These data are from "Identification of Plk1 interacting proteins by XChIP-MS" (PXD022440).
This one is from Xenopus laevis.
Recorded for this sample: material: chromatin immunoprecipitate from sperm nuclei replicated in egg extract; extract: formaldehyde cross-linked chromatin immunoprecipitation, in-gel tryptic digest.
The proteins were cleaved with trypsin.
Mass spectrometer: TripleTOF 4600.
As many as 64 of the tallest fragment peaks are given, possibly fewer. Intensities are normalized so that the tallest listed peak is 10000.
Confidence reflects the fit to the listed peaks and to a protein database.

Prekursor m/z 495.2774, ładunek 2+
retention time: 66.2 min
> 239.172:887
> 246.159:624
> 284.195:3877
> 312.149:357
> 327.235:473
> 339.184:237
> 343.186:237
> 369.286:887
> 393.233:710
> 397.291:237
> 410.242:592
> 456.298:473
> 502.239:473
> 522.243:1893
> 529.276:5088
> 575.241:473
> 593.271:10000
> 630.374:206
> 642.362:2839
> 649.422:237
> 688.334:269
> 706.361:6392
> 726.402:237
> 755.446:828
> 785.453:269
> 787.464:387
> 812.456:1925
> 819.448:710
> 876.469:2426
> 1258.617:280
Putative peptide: LGLIAEM[Oxidation]AR
Estimated confidence: 0.99
Chemical formula: C42H76N12O13S; Mass error: +2.7 ppm; Explained intensity: 80%; Bonds covered: 6 of 8; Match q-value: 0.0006; Source protein: Mitochondrial ribosomal protein S34 S homeolog (mrps34.S, Q7ZWW8); Order not fixed by the main ion series: E6-M7, A8-R9
Ion assignments:
> 239.172:887 ?
> 246.159:624 y2
> 284.195:3877 b3
> 312.149:357 ?
> 327.235:473 ?
> 339.184:237 ?
> 343.186:237 ?
> 369.286:887 ?
> 393.233:710 ?
> 397.291:237 b4
> 410.242:592 ?
> 456.298:473 ?
> 502.239:473 ?
> 522.243:1893 y4
> 529.276:5088 y5-CH4SO
> 575.241:473 ?
> 593.271:10000 y5
> 630.374:206 ?
> 642.362:2839 y6-CH4SO
> 649.422:237 ?
> 688.334:269 y6-H2O
> 706.361:6392 y6
> 726.402:237 b7-H2O
> 755.446:828 y7-CH4SO
> 785.453:269 ?
> 787.464:387 ?
> 812.456:1925 ?
> 819.448:710 y7
> 876.469:2426 y8
> 1258.617:280 ?